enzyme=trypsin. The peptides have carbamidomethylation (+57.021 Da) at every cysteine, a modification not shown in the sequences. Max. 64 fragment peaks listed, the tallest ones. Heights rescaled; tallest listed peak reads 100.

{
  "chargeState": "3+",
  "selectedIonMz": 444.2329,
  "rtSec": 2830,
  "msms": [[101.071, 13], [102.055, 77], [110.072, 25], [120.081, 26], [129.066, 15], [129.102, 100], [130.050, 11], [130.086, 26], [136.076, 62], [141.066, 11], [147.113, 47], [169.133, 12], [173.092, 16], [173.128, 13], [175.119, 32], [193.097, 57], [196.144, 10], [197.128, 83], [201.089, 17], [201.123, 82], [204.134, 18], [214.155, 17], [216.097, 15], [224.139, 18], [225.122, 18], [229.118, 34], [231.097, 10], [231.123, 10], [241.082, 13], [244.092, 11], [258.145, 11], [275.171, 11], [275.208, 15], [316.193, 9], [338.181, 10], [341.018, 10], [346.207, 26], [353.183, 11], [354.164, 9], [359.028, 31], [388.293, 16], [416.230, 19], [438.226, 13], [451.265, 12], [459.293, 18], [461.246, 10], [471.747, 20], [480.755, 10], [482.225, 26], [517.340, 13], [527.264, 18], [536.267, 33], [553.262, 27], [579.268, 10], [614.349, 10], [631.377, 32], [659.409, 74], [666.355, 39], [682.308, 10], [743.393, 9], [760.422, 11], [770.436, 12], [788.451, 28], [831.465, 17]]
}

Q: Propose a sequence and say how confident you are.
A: QLEEAENELKK (confidence 99%)

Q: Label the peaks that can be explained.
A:
101.071 → a1
102.055 → immonium E
129.102 → y1-H2O
130.086 → y1-NH3
147.113 → y1
214.155 → a2
224.139 → b2-H2O
225.122 → b2-NH3
275.208 → y2
316.193 → y5^2
353.183 → b3-H2O
354.164 → b3-NH3
388.293 → y3
416.230 → y7^2
438.226 → parent-H2O^3
471.747 → y8-H2O^2
480.755 → y8^2
482.225 → b4-H2O
517.340 → y4
536.267 → y9-H2O^2
553.262 → b5-H2O
614.349 → y5-NH3
631.377 → y5
682.308 → b6-H2O
743.393 → y6-NH3
760.422 → y6
831.465 → y7